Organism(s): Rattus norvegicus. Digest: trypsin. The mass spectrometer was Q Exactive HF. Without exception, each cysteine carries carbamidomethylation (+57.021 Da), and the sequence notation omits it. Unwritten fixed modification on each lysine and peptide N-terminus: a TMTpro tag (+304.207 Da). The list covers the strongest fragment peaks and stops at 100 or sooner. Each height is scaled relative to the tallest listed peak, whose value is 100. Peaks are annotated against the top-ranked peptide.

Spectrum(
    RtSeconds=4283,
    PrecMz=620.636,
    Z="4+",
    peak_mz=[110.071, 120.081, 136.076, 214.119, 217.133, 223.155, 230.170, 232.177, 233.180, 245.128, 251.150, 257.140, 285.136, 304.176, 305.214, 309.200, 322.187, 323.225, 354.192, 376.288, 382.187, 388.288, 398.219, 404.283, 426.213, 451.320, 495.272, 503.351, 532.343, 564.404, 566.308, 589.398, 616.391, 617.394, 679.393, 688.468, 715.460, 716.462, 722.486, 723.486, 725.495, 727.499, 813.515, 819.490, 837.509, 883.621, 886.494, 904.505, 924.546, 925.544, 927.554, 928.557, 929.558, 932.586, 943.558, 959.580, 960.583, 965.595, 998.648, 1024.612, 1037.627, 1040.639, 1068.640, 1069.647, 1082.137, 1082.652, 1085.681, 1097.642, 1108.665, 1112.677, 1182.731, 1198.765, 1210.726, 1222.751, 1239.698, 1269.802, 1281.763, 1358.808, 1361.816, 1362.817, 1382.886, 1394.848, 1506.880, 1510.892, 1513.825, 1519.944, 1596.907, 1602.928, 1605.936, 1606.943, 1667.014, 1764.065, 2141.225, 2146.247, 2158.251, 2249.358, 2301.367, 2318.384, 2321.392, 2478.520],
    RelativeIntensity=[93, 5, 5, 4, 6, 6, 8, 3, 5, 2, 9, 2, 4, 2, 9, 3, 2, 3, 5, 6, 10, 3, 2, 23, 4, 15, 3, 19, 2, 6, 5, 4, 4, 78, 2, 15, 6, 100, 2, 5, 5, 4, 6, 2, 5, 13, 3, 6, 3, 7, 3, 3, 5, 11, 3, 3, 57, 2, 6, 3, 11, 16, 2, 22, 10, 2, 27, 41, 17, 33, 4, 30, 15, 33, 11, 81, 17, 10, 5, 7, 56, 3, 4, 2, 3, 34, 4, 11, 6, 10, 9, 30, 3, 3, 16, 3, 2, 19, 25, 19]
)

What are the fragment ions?
y1 = 451.320, y2 = 883.621, y3 = 998.648, y4 = 1085.681, y5 = 1198.765, y6 = 1269.802, y7 = 1382.886, y8 = 1519.944, y9 = 1667.014, y10 = 1764.065, b1 = 404.283, b2 = 503.351, b3 = 617.394, b4 = 716.462, b5 = 813.515, b6 = 960.583, b7 = 1097.642, b8 = 1210.726, b9 = 1281.763, b10 = 1394.848, b12 = 1596.907, b6-NH3 = 943.558, a1 = 376.288, a3 = 589.398, a4 = 688.468, a6 = 932.586, a7 = 1069.647, a8 = 1182.731, VN internal = 214.119, PF-CO internal = 217.133, HL-CO internal = 223.155, PF internal = 245.128, HL internal = 251.150, FH-CO internal = 257.140, FH internal = 285.136, HLA internal = 322.187, PFH internal = 382.187, FHL internal = 398.219, PFHL internal = 495.272, PFHLA internal = 566.308, PFHLAL internal = 679.393, imm. H = 110.071, imm. F = 120.081, tag ion = 305.214

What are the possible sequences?
VVNVPFHLALSDKK
Confidence: secure

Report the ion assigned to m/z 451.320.
That peak, m/z 451.320, is y1: the last residue (K), charge 1+.

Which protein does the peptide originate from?
RCG20240, isoform CRA_a (rCG_20240, A6JGQ3), residues 503 to 516; the same sequence is also encoded elsewhere (other genes: 1).

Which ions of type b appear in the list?
b1, b2, b3, b4, b5, b6, b7, b8, b9, b10 and b12.

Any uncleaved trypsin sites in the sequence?
Missed cleavages: 1; C-terminal to K13.